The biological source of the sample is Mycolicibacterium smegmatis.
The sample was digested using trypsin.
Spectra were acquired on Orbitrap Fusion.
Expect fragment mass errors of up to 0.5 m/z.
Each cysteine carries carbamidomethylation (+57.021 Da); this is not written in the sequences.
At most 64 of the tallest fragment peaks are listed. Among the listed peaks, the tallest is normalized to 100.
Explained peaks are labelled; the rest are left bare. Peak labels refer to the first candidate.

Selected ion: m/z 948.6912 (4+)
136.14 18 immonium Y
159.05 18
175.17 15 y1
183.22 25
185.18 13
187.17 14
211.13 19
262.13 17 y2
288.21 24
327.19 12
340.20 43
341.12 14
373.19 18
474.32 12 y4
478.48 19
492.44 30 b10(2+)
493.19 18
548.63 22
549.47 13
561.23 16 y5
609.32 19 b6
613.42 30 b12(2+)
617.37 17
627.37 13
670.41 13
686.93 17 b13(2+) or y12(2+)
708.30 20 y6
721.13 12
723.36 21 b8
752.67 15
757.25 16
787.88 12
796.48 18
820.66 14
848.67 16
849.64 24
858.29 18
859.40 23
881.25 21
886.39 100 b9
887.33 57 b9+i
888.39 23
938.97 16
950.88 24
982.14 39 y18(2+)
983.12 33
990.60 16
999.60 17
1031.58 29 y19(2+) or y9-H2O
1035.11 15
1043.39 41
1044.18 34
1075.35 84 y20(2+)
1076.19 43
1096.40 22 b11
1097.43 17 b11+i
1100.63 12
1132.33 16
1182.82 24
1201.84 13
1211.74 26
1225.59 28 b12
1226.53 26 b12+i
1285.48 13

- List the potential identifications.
  1) DGVHEAGGYPLEFGTISVSDGISMGHEGM[+15.9949]HFSLVSR - 85%
2) DGVHEAGGYPLEFGTISVSDGISM[+15.9949]GHEGMHFSLVSR - 15%

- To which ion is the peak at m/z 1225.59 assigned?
  m/z 1225.59 corresponds to b12, i.e. the first 12 residues (DGVHEAGGYPLE), charge 1+.

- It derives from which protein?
  Dihydroxy-acid dehydratase (ilvD, I7FCR6), residues 73 to 108.